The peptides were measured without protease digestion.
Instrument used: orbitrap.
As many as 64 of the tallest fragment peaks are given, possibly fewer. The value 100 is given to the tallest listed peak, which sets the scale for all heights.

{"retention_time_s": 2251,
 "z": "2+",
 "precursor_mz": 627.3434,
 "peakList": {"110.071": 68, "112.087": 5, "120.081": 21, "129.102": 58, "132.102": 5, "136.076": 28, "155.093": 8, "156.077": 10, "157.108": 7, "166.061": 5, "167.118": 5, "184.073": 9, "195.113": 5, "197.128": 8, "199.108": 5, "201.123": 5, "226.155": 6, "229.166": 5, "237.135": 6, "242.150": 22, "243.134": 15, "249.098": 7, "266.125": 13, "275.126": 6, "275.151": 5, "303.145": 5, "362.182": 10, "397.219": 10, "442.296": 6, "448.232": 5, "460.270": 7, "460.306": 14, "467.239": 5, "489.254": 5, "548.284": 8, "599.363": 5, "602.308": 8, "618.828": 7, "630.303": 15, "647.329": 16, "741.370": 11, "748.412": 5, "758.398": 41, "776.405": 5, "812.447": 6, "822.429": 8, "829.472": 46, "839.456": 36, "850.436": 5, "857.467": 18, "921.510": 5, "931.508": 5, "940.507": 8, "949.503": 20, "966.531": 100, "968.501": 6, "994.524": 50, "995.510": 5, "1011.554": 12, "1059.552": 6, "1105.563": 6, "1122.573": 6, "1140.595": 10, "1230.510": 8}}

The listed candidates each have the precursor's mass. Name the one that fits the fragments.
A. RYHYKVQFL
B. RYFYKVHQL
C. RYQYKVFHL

The answer is RYFYKVHQL, option B. The b and y ions that match come to 2 for A, 7 for B and 3 for C.

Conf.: 99%
Fragment annotation:
110.071 imm. H
112.087 imm. R-NH3
120.081 imm. F
132.102 y1
136.076 imm. Y
242.150 y2-H2O
243.134 y2-NH3
303.145 b2-NH3
397.219 y3
467.239 b3
489.254 b7-NH3^2
602.308 a4
618.828 precursor-NH3^2
630.303 b4
741.370 b5-NH3
758.398 b5
829.472 a6
839.456 b6-H2O
857.467 b6
966.531 a7
994.524 b7
1105.563 b8-NH3